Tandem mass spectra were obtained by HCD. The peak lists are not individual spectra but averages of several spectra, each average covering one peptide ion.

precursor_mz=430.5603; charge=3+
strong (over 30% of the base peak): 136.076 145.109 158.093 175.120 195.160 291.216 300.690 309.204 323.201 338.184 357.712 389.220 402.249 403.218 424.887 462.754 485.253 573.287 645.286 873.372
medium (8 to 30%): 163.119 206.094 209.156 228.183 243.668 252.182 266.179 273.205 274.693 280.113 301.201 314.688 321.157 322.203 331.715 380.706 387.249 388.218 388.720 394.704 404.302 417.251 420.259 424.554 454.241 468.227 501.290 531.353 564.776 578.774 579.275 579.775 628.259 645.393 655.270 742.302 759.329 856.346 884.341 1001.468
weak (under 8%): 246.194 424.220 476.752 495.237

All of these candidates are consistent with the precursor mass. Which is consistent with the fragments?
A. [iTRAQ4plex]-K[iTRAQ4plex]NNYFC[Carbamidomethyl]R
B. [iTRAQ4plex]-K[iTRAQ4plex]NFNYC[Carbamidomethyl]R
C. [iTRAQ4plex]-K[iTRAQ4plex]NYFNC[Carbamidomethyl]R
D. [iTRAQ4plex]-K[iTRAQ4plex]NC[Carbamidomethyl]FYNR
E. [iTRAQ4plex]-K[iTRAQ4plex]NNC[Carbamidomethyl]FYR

(E)
Matched b and y ion counts: 9 for A, 6 for B, 6 for C, 6 for D and 13 for E.

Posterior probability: 0.99
Peak identities: 136.076: imm. Y | 145.109: tag ion | 158.093: y1-NH3 | 175.120: y1 | 209.156: b1++ | 266.179: b2++ | 314.688: b3-NH3++ | 321.157: y2-NH3 | 323.201: b3++ | 338.184: y2 | 394.704: b4-NH3++ | 403.218: b4++ | 424.554: prec-H2O+++ | 424.887: prec-NH3+++ | 468.227: y3-NH3 | 476.752: b5++ | 485.253: y3 | 531.353: b2 | 628.259: y4-NH3 | 645.286: y4 | 645.393: b3 | 742.302: y5-NH3 | 759.329: y5 | 856.346: y6-NH3 | 873.372: y6